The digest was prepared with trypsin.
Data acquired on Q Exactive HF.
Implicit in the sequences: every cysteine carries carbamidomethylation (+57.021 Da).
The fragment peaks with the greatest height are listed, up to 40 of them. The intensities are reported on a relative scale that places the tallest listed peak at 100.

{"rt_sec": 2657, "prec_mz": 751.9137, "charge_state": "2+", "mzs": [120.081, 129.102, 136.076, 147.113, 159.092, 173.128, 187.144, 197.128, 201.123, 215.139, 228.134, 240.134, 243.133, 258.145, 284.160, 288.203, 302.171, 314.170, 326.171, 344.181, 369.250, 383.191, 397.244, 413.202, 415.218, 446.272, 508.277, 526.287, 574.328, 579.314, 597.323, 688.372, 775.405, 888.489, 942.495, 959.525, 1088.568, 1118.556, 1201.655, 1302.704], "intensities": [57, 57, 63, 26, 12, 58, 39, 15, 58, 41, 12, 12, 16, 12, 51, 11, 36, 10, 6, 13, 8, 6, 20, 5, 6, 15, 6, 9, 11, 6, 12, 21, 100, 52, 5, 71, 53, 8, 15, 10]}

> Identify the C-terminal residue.
R, that is, arginine.

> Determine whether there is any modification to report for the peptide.
Nope.

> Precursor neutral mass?
(m/z − 1.00728) × 2 = 1501.813 Da.

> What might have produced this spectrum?
SLTLEAISNQGTIR
Confidence: 0.99

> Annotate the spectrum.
{"173.128": "a2", "187.144": "internal-LT-CO", "197.128": "internal-LT-H2O", "201.123": "b2", "215.139": "internal-LT", "243.133": "internal-LE", "284.160": "b3-H2O", "288.203": "y2", "302.171": "b3", "314.170": "internal-LEA", "326.171": "internal-TLE-H2O", "344.181": "internal-TLE", "397.244": "b4-H2O", "415.218": "internal-TLEA", "446.272": "y4", "526.287": "b5-H2O", "574.328": "y5", "597.323": "b6-H2O", "688.372": "y6", "775.405": "y7", "888.489": "y8", "942.495": "y9-NH3", "959.525": "y9", "1088.568": "y10", "1201.655": "y11", "1302.704": "y12"}